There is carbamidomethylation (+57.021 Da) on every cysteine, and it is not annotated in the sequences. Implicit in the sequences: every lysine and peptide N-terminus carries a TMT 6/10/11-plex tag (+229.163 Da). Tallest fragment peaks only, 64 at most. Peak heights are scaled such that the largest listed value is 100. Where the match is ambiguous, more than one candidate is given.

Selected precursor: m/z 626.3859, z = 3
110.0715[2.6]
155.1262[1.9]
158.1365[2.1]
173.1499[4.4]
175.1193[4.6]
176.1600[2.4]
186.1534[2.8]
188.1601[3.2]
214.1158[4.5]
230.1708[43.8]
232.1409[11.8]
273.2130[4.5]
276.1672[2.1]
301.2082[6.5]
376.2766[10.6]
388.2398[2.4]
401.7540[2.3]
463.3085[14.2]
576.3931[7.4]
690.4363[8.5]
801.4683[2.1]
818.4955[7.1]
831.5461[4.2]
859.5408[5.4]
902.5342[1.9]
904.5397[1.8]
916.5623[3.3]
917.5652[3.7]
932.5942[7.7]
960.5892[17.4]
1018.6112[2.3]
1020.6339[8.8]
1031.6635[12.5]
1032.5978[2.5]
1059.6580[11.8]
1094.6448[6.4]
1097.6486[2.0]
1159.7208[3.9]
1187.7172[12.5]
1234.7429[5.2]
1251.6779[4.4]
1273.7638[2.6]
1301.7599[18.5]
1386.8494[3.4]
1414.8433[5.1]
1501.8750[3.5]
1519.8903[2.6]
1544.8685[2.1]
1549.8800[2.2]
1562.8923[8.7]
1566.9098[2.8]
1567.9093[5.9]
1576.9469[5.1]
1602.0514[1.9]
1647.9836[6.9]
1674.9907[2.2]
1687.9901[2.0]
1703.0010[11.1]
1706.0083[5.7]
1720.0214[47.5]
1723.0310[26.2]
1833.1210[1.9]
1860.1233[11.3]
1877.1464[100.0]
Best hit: ASNKTVQNLSK
Match confidence: very high, 99%
PTMs: only the fixed ones; Theoretical neutral mass: 1876.1350 Da; Error: +0.4 ppm; Share of listed intensity explained: 60%; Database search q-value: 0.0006; Protein: MAX gene-associated protein (MGA, Q8IWI9); Species: Homo sapiens; Stretches of unproven order: N3-K4
Assignments: 1877.15 precursor | 230.17 whole tag | 1301.76 b(8) | 960.59 b(5) | 463.31 y(2) | 1187.72 b(7) | 1031.66 a(6) | 1059.66 b(6) | 376.28 y(1) | 690.44 y(4) | 932.59 a(5) | 576.39 y(3) | 818.50 y(5) | 301.21 b(1) | 859.54 b(4) | 1414.84 b(9) | 1576.95 y(10) | 273.21 a(1) | 831.55 a(4) | 1159.72 a(7) | 917.57 y(6) | 1501.88 b(10) | 1386.85 a(9) | 1273.76 a(8) | 388.24 b(2) | 1018.61 y(7) | 801.47 y(5)-NH3

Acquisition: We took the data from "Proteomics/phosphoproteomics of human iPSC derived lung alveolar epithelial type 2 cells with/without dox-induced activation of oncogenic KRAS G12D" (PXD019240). The sample originates from Homo sapiens. Recorded for this sample: strain: iPSC line with NKX2-1 GFP and SFTPC tdTomato reporters; material: iPSC-derived alveolar epithelial type 2 cells; genotype: doxycycline-inducible KRAS G12D in AAVS1; extract: whole proteome; tmt mix: doxycycline vs vehicle. Protein digestion was performed with trypsin. Which instrument? Q Exactive HF-X. Fragment peaks have been charge-reduced to 1+ wherever their charge could be determined.